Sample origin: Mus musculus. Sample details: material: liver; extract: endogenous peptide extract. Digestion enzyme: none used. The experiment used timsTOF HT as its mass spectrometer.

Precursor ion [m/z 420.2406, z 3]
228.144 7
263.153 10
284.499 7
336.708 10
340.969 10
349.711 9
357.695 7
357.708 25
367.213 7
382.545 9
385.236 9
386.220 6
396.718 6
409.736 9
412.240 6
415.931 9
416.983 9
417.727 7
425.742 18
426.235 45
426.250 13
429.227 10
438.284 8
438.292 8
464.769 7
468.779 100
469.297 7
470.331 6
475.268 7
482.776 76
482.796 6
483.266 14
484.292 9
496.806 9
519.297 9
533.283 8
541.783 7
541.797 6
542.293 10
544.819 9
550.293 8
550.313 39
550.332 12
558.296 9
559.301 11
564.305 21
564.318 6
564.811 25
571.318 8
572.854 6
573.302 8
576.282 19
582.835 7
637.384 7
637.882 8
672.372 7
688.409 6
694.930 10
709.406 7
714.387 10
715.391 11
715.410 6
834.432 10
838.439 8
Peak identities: 228.144 = b(2) | 386.220 = b(4) | 558.296 = b(6) | 714.387 = b(7) | 357.708 = b(7)^2+ | 426.235 = b(8)^2+ | 482.776 = b(9)^2+ | 564.305 = b(10)^2+ | 834.432 = b(8)-NH3 | 417.727 = b(8)-NH3^2+ | 564.811 = b(10)^2+ isotope
Matches:
- RAASTARHLYL (confident, 99%)
Modified residues: none | Mass error: +4.6 ppm | Intensity explained: 29% | Cleavages seen: 7 of 10 | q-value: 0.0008 | From protein: Small ribosomal subunit protein eS19 (Rps19, Q9CZX8) | Organism: Mus musculus | Precursor neutral mass: 1257.700 Da | Residues whose order the peaks leave open: R1-A2, A3-S4, T5-A6